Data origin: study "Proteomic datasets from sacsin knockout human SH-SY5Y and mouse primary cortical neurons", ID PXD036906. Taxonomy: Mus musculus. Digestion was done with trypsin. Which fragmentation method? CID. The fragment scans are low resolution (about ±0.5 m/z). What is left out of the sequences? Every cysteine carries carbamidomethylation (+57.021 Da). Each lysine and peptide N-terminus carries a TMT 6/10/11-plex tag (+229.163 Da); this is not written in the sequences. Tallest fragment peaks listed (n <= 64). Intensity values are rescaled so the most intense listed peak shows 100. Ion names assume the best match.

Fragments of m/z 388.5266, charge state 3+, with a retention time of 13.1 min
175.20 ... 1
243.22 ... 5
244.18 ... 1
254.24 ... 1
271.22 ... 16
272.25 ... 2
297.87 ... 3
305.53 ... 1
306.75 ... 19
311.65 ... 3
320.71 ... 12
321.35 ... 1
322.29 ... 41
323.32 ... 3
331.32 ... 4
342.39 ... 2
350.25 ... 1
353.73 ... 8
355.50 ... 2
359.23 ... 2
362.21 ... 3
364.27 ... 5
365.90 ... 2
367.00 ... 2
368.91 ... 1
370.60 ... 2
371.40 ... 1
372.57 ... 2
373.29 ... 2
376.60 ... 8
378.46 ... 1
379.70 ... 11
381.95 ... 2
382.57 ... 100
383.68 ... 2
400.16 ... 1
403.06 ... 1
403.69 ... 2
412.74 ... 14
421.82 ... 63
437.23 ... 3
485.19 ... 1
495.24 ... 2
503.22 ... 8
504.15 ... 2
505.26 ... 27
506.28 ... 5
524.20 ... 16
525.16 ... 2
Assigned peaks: 320.71 [b(4)++], 322.29 [y(2)], 364.27 [b(5)++], 382.57 [p-H2O+++], 412.74 [b(6)-H2O++], 421.82 [b(6)++], 437.23 [y(3)], 503.22 [b(3)], 504.15 [b(3) 13C], 524.20 [y(4)], 525.16 [y(4) 13C]
Best hit: EGSHSDFR
Match probability: 0.98
Mods: only the fixed ones
Molecular formula: C46[13C]4H75N14[15N]O17
Cleavages seen: 4 of 7
Protein: RNA binding motif protein 6 (Rbm6, S4R1W5)
Protein positions: 189-196
Protein's organism: Mus musculus
Order not fixed by the main ion series: E1-S3, F7-R8